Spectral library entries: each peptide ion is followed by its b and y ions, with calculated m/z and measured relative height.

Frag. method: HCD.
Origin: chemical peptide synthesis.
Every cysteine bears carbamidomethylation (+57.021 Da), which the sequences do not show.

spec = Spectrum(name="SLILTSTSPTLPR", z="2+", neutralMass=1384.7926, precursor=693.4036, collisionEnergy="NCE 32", peak_mz=[175.1190,201.1234,272.1717,314.2074,385.2558,427.2915,528.3392,536.8035,583.3562,615.3712,670.3882,771.4359,858.4680,959.5156,1072.5997,1185.6837], ab=[14,77,28,70,4,9,5,2,37,2,33,33,67,100,57,7], annotation=["y1","b2","y2","b3","y3","b4","b5","y10(2+)","y5","b6","y6","y7","y8","y9","y10","y11"])

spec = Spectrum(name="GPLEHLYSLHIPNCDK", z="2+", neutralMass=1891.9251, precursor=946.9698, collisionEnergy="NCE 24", peak_mz=[147.1128,422.1704,534.2671,633.2661,647.3511,746.3502,748.8694,810.4145,813.3907,873.9171,883.4091,897.4465,1010.5306,1083.5251,1147.5895,1246.5885,1260.6736,1359.6726,1496.7314], ab=[5,4,12,100,20,9,12,11,9,17,14,4,6,10,18,21,66,9,5], annotation=["y1","y3","b5","y5","b6","y6","y12(2+)","b7","y13(2+)","b15(2+)","y7","b8","b9","y9","b10","y10","b11","y11","y12"])

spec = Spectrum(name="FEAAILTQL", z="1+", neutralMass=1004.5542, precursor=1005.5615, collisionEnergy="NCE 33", peak_mz=[260.1605,277.1183,348.1554,361.2082,419.1925,474.2922,532.2766,645.3607,746.4083], ab=[12,42,100,10,86,2,35,5,1], annotation=["y2","b2","b3","y3","b4","y4","b5","b6","b7"])

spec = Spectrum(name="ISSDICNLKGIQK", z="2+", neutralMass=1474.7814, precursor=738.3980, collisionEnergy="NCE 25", peak_mz=[147.1128,201.1234,275.1714,388.2554,403.1823,445.2769,516.2664,537.3104,573.3719,594.8239,638.3399,665.3452,676.2971,681.8559,686.4559,790.3400,800.4988,903.4241,960.5295,1031.5190,1073.6135,1088.5405,1188.6405,1201.6245,1275.6726,1329.6831,1362.7046], ab=[24,16,33,4,44,38,17,28,22,16,99,4,9,100,9,6,22,16,71,10,18,4,12,33,15,16,5], annotation=["y1","b2","y2","y3","b4","y4","b5","y9(2+)","y5","y10(2+)","y11(2+)","b12(2+)","b6","y12(2+)","y6","b7","y7","b8","y8","b9","y9","b10","y10","b11","y11","b12","y12"])